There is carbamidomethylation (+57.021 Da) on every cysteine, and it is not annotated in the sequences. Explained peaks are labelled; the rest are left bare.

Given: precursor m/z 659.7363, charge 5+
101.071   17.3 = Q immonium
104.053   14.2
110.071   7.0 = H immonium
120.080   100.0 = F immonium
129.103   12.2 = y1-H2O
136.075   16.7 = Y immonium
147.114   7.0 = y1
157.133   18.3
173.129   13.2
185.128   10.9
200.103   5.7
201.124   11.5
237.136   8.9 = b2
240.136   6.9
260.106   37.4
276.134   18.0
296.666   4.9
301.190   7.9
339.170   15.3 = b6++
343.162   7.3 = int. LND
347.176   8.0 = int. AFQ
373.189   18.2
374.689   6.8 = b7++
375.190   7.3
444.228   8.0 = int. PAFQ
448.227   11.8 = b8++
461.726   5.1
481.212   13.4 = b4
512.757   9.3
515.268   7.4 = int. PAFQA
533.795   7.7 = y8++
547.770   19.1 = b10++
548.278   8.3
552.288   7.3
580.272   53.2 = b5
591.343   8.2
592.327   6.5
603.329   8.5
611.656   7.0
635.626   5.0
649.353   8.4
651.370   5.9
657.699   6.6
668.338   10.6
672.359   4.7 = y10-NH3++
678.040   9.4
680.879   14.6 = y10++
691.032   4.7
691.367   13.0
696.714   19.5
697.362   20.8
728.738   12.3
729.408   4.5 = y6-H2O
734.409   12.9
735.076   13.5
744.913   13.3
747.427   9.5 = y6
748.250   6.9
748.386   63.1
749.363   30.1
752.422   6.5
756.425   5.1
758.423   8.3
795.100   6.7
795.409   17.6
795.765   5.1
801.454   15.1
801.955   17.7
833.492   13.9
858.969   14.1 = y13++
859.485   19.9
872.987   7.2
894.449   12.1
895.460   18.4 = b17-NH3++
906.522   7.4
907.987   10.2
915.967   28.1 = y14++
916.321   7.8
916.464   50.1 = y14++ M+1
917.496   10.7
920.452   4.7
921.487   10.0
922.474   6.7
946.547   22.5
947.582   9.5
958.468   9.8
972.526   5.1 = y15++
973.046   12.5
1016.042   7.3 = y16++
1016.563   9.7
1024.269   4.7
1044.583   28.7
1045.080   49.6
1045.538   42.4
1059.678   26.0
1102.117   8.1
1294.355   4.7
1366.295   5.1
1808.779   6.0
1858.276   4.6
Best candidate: HVEDVPAFQALGSLNDLQFFRYNSKDRK
Confidence: 0.90
Lower-ranked matches: nothing close
Source protein: Zinc-alpha-2-glycoprotein (AZGP1, P25311)
Protein's organism: Homo sapiens
Observed mass: 3293.645 Da
Order not shown by the fragments: H1-V2, E3-D4, Q9-A10, L11-G12, D16-Q18, R21-Y22, N23-R27

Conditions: The sample was taken from Homo sapiens. The proteins were cleaved with trypsin. Fragmentation technique: HCD.